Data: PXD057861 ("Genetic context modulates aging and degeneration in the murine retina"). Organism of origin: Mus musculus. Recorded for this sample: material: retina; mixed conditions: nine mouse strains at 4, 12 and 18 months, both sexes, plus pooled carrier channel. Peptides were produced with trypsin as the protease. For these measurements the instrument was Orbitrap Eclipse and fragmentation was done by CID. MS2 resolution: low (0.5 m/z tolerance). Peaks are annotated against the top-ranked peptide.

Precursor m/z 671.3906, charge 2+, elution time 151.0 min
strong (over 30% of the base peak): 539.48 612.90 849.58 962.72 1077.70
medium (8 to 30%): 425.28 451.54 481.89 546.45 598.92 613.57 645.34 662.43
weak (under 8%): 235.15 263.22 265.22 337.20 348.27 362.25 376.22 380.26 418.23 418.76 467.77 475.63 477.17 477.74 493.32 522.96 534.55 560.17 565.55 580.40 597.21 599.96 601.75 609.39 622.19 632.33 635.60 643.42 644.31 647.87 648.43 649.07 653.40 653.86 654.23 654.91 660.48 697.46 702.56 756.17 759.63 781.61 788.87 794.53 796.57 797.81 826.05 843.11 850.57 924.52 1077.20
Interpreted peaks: 265.22 = y2 +FV | 380.26 = y3 +D | 493.32 = y4 +I | 697.46 = y6 +GF | 796.57 = y7 +V | 924.52 = y8 +Q | 546.45 = b2 +(tmtpro)-LQ | 645.34 = b3 +V | 702.56 = b4 +G | 849.58 = b5 +F | 962.72 = b6 +I | 1077.70 = b7 +D | 362.25 = y3-H2O | 662.43 = precursor-H2O 2+ | 850.57 = b5 iso1
Candidate: (tmtpro)-LQVGFIDFV
Estimated confidence: 99%
Alternatives: n/a
Formula: C59[13C]7H101N11[15N]2O16; Monoisotopic mass: 1340.7665 Da; Bond coverage: 7 of 8; Residues whose order the peaks leave open: F8-V9